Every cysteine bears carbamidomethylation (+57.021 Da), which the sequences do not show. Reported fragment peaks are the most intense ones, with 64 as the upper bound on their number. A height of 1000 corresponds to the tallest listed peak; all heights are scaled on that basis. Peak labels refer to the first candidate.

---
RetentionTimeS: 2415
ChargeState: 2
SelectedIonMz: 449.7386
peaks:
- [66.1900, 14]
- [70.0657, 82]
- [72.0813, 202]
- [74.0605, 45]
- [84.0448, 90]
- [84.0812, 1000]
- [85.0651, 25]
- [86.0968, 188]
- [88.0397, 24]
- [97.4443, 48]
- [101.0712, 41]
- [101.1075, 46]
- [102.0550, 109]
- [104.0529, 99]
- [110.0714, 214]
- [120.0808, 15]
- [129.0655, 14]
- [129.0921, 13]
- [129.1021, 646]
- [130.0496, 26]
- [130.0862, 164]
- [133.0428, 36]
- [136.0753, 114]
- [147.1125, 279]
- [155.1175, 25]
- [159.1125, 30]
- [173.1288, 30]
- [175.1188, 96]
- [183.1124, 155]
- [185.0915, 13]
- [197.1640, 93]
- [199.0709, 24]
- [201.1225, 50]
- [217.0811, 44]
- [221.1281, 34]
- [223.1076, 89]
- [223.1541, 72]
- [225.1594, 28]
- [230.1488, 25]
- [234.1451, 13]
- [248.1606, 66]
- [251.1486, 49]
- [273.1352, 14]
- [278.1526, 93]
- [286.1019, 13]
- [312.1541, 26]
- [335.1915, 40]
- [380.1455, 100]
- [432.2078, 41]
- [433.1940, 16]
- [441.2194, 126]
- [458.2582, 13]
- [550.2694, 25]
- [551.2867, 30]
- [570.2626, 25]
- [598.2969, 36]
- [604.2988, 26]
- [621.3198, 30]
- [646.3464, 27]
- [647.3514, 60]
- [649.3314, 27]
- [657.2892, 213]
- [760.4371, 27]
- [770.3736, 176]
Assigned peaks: 84.0448: Imm-E-H2O; 84.0812: Imm-K-NH3; 86.0968: Imm-L/I; 101.1075: a1; 102.0550: Imm-E; 104.0529: Imm-M; 129.1021: y1-H2O; 130.0862: y1-NH3; 136.0753: Imm-Y; 147.1125: y1; 225.1594: b2-NH3; 278.1526: y2; 380.1455: int(SEY); 441.2194: y3; 458.2582: b4; 570.2626: y4; 604.2988: b5-NH3; 621.3198: b5; 657.2892: y5; 770.3736: y6
Sequences that fit:
- KLSEYMK - high
Modifications: none | Elemental formula: C40H67N9O12S | Calculated mass: 897.4630 Da | Precursor error: -0.4 ppm | Bonds covered: 6 of 6 | Species: Mus musculus

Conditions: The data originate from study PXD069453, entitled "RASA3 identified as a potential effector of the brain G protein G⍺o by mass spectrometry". Source organism: Mus musculus. Proteolysis was carried out with trypsin. How were the spectra acquired? On Q Exactive Plus, using HCD.